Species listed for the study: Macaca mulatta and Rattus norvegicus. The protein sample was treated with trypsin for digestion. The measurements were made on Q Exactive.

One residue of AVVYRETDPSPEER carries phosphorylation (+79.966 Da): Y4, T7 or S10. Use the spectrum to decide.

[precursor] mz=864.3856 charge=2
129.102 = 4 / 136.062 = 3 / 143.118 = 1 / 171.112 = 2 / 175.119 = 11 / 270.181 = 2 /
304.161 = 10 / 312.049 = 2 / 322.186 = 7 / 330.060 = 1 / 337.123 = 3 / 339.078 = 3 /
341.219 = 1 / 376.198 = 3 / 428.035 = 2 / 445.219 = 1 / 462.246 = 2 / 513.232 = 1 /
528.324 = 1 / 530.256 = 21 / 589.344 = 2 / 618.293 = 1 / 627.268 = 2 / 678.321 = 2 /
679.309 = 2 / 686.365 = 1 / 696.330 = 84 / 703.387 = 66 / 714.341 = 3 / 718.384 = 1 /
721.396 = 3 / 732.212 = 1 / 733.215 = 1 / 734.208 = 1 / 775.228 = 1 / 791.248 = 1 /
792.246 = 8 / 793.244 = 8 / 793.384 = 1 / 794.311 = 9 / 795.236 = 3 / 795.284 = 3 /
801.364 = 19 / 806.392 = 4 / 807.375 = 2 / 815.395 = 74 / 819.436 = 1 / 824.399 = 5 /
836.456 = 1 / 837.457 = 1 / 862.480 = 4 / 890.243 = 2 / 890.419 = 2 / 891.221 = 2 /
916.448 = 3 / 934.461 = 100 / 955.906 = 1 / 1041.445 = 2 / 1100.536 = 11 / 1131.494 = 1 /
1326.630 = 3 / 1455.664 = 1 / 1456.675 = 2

AVVYRETDPS(ph)PEER, modified at S10. Looking at y6 at 794.311, b7 at 819.436 and b8 at 934.461, the match is with S10, not with T7. S10, not Y4, is consistent with b5 at 589.344, y6 at 794.311 and b8 at 934.461.

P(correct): 99%
Annotation: [(143.118, "a2"), (171.112, "b2"), (175.119, "y1"), (270.181, "b3"), (304.161, "y2"), (513.232, "y4-NH3"), (530.256, "y4"), (589.344, "b5"), (696.330, "y6-H3PO4"), (718.384, "b6"), (794.311, "y6"), (815.395, "p-H3PO4^2"), (819.436, "b7"), (916.448, "b8-H2O"), (934.461, "b8"), (1041.445, "y9-H3PO4"), (1100.536, "b10-H3PO4"), (1326.630, "b12-H3PO4"), (1455.664, "b13-H3PO4"), (1456.675, "b13-H3PO4+i")]